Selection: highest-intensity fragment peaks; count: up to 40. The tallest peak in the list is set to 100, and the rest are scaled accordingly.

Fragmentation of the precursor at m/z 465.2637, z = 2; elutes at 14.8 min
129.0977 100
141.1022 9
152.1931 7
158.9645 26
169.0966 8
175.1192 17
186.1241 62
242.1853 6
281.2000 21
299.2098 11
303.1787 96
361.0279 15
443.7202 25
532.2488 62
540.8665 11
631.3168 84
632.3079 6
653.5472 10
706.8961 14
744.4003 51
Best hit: GKLVGGDQR [99%]
Monoisotopic mass: 928.5090 Da
Precursor error: +4.1 ppm
Intensity explained: 65%
Ion assignments: 175.1192 y1, 303.1787 y2, 532.2488 y5, 631.3168 y6, 744.4003 y7, 186.1241 b2, 299.2098 b3, 169.0966 b2-NH3, 281.2000 b3-H2O, 242.1853 internal KL

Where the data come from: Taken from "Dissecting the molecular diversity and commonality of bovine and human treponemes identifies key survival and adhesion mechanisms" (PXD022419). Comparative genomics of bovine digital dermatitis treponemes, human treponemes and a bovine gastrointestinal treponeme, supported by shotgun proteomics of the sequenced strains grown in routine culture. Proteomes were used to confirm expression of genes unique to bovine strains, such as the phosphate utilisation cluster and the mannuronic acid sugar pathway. Enzymatic digestion was performed using trypsin. Spectra were acquired on Q Exactive.